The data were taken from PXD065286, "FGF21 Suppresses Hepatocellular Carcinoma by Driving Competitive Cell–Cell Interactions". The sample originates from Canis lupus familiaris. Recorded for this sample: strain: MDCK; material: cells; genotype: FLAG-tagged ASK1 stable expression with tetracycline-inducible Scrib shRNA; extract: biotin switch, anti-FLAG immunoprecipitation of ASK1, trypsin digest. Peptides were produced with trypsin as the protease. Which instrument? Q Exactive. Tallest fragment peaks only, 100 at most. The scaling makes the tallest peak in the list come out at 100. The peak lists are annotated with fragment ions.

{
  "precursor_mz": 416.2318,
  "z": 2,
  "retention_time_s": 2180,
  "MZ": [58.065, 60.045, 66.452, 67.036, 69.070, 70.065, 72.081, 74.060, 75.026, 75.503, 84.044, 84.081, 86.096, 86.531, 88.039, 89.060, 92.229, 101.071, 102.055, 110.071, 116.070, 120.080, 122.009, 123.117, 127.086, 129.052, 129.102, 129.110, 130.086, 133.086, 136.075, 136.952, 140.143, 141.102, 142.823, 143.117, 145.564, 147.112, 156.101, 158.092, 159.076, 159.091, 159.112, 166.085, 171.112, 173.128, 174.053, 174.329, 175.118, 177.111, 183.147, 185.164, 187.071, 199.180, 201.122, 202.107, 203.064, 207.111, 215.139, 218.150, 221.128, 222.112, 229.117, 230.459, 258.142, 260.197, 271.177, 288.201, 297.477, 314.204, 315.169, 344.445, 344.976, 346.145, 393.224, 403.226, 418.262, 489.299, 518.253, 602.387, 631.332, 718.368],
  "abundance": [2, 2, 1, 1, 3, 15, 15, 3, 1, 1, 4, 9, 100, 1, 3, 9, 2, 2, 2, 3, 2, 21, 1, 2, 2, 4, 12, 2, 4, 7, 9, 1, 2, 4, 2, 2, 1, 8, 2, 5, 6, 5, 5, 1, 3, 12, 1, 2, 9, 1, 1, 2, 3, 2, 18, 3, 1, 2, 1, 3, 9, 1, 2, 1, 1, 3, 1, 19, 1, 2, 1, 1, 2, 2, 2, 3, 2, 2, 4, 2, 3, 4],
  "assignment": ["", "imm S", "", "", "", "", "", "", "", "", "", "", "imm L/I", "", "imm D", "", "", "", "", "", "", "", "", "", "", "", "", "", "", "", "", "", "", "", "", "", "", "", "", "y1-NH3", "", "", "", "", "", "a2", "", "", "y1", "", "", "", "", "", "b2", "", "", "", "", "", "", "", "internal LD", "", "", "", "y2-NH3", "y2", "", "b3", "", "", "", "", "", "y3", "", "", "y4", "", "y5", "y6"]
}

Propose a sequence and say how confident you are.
{"ISLDDLR": "99%"}